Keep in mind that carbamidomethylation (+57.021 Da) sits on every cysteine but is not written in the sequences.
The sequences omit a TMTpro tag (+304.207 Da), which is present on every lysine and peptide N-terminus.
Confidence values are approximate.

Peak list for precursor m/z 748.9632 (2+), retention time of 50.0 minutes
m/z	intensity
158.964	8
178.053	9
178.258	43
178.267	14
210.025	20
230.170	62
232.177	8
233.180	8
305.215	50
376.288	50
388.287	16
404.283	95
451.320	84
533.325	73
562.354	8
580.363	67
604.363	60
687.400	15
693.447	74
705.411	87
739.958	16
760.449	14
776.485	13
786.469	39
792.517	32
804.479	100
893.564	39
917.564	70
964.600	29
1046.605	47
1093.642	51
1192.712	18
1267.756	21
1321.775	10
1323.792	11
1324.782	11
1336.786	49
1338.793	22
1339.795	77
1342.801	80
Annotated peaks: {"451.320": "y1", "580.363": "y2", "693.447": "y3", "792.517": "y4", "893.564": "y5", "964.600": "y6", "1093.642": "y7", "404.283": "b1", "533.325": "b2", "604.363": "b3", "705.411": "b4", "804.479": "b5", "917.564": "b6", "1046.605": "b7", "562.354": "y2-18", "687.400": "b4-18", "786.469": "b5-18", "376.288": "a1", "776.485": "a5", "739.958": "parent-18^2+", "305.215": "tag ion"}
ID: VEATVIEK
Conf.: very strong, 99%
PTMs: only the fixed ones
Molecular formula: C55[13C]14H119N11[15N]4O20
Mass error: +0.8 ppm
Intensity explained: 69%
Bonds covered: 7 of 7
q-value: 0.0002

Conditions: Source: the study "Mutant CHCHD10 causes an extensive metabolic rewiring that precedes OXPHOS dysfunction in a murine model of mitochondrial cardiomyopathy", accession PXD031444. This sample is of Mus musculus origin. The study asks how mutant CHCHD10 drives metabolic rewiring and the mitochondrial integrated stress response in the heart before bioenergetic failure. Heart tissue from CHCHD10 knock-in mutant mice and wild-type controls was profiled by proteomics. The digest was prepared with trypsin. Acquisition details: instrument Orbitrap Fusion Lumos, fragmentation HCD.